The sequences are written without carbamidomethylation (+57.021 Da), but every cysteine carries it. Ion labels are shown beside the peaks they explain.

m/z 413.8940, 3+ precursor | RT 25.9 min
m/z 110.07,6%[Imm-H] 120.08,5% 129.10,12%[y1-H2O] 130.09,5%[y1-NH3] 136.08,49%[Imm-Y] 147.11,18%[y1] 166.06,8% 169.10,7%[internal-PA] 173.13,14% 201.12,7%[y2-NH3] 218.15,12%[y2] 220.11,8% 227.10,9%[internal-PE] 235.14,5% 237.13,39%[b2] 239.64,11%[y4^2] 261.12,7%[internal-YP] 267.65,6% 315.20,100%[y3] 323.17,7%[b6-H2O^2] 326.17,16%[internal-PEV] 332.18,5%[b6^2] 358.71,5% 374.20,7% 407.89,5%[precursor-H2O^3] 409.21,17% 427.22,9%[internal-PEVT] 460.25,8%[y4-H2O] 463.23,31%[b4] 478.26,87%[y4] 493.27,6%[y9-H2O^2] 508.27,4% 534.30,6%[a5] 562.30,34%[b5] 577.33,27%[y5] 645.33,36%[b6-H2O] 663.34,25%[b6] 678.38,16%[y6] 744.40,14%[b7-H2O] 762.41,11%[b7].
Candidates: {"VHPEVTVYPAK": "99%"}
Modifications: none | Elemental formula: C58H90N14O16 | Theoretical neutral mass: 1238.6659 Da | Precursor error: -4.6 ppm | Cleavages seen: 8 of 10

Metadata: Conditions of this sample: run type: standard. The method of fragmentation was HCD. Material: synthetic peptides.